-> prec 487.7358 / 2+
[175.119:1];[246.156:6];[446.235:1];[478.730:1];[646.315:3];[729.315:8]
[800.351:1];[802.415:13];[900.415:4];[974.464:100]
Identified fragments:
175.119 y1+
246.156 y2+
446.235 y4+
646.315 y6+
802.415 y7+
729.315 b6+
800.351 b7+
478.730 precursor-H2O++
974.464 precursor+
Candidate sequences:
1. [Carbamidomethyl]-DRAEAEAR (confidence 0.75)
2. D[Carbamidomethyl]RAEAEAR (confidence 0.10)
The peaks do not settle the modification site.
Neutral mass: 973.457 Da

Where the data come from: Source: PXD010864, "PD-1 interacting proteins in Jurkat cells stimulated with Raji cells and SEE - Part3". organism=Homo sapiens. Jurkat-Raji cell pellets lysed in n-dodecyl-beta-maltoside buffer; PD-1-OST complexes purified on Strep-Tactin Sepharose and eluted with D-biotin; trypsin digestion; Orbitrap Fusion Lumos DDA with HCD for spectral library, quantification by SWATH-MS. Experimental condition: strain: Jurkat T cells with Raji B cells; material: cell lysate; extract: Strep-Tactin affinity purification of PD-1 complexes. Proteolysis was carried out with trypsin. What were the spectra measured on? Orbitrap Fusion Lumos. Fragment m/z values are singly charged equivalents where a charge could be assigned, and as recorded otherwise.